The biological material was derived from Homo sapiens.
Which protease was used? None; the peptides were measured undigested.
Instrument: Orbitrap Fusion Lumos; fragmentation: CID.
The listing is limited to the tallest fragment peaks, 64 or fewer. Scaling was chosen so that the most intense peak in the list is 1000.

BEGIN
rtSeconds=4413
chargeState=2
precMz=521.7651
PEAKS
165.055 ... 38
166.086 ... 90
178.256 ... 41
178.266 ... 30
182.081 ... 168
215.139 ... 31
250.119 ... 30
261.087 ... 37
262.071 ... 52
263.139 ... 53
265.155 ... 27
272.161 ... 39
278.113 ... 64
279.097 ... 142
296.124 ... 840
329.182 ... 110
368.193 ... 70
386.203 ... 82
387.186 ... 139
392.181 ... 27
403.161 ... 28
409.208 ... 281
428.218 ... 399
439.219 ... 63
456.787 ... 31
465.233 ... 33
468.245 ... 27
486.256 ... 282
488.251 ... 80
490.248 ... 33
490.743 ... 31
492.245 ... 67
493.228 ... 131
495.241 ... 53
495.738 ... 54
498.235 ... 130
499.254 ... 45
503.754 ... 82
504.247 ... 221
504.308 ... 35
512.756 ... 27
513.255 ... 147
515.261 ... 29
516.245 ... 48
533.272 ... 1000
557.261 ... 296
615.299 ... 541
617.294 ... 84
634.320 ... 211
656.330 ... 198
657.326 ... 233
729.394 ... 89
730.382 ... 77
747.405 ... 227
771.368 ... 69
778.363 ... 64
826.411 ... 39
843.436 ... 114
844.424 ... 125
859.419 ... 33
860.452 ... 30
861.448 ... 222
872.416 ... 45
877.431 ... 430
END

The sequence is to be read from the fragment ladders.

With m/z 521.7651 and charge 2+, the precursor has a neutral mass of 1041.516 Da.

The y series is read from the C-terminus and starts from water plus a proton (19.018):
y1 182.081: +163.063 = Y
y2 296.124: +114.043 = N
y3 409.208: +113.084 = L/I
y5 657.326: +248.118 = a gap (could be F + T, in either order)
y6 771.368: +114.042 = N
y7 872.416: +101.048 = T
From the final y ion to the whole peptide (MH+): 170.11 = a gap (could be A + V, or G + L/I, in either order)

The b ladder begins at 1.007 (a proton) and is read from the N-terminus:
b(n) 272.161: +271.154 = an unassigned stretch
b(n) 386.203: +114.042 = N
b(n) 533.272: +147.069 = F
b(n) 634.320: +101.048 = T
b(n) 747.405: +113.085 = L/I
b(n) 861.448: +114.043 = N
From the end of the b ladder to the whole peptide (MH+, less water): 163.06 = Y

These steps get as far as [gap 170.11]TNFTLNY, leaving the gaps open. L = Leu or Ile.

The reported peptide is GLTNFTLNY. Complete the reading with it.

170.11 = GL (calculated 170.106)
Calculated mass 1041.513 Da; observed 1041.516 Da.

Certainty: confident, 99%
Assigned peaks: 182.081 y1 | 215.139 int(LT) | 272.161 b3 | 278.113 y2-18 | 279.097 y2-17 | 296.124 y2 | 329.182 int(LTN) | 368.193 b4-18 | 386.203 b4 | 392.181 y3-17 | 409.208 y3 | 492.245 y4-18 | 493.228 y4-17 | 512.756 precursor-18^2 | 513.255 precursor-17^2 | 515.261 b5-18 | 516.245 b5-17 | 533.272 b5 | 617.294 b6-17 | 634.320 b6 | 657.326 y5 | 729.394 b7-18 | 730.382 b7-17 | 747.405 b7 | 771.368 y6 | 843.436 b8-18 | 844.424 b8-17 | 861.448 b8 | 872.416 y7
Apparently also in the isolation window: SEAVVEYVF (2+, m/z 521.76): 166.086 y1 | 265.155 y2 | 387.186 b4 | 428.218 y3 | 486.256 b5 | 557.261 y4 | 615.299 b6 | 656.330 y5 | 778.363 b7 | 877.431 b8